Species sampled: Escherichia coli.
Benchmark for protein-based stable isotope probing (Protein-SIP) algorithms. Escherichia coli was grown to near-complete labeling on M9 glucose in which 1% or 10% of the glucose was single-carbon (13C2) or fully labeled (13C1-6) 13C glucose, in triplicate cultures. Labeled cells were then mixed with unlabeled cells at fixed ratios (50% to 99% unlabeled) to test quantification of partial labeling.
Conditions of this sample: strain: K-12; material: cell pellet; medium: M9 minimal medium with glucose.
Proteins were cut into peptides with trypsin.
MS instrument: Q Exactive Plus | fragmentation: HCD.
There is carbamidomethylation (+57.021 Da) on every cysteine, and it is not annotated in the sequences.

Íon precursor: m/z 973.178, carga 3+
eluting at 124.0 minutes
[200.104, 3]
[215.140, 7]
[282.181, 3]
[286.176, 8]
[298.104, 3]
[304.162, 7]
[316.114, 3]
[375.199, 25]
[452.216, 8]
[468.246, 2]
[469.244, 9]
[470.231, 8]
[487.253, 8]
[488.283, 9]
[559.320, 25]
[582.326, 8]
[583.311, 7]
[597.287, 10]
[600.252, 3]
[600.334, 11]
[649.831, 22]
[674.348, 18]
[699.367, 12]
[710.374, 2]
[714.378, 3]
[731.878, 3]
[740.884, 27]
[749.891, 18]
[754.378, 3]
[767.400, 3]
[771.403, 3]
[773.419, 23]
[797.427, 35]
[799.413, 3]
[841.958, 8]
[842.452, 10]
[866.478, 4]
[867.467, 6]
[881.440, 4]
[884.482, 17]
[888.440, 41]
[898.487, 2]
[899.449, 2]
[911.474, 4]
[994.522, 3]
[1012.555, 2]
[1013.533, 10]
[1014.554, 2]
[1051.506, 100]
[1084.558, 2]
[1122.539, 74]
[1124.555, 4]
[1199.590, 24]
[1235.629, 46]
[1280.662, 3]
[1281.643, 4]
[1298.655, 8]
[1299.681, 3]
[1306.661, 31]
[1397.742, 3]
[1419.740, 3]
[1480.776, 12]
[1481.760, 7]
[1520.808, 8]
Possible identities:
#1 QATSVINGIEADVVTLALAYDVDAIAER [99%]
Source protein: Sulfate-binding protein (sbp, P0AG78); Protein's organism: Escherichia coli; Observed mass: 2916.512 Da; Order taken from the database: Q1-A2, T3-V5, E27-R28
Peak annotations: 304.162: y2, 375.199: y3, 488.283: y4, 559.320: y5, 674.348: y6, 773.419: y7, 888.440: y8, 1051.506: y9, 1122.539: y10, 1235.629: y11, 1306.661: y12, 1419.740: y13, 710.374: y13^2+, 1520.808: y14, 200.104: b2, 487.253: b5, 600.334: b6, 714.378: b7, 771.403: b8, 884.482: b9, 1013.533: b10, 1084.558: b11, 1199.590: b12, 1298.655: b13, 1397.742: b14, 469.244: b5-H2O, 470.231: b5-NH3, 582.326: b6-H2O, 583.311: b6-NH3, 754.378: b8-NH3, 866.478: b9-H2O, 867.467: b9-NH3, 1280.662: b13-H2O, 1281.643: b13-NH3, 1480.776: b15-H2O, 1481.760: b15-NH3, 215.140: TL internal, 286.176: TLA internal, 298.104: EAD-H2O internal, 316.114: EAD internal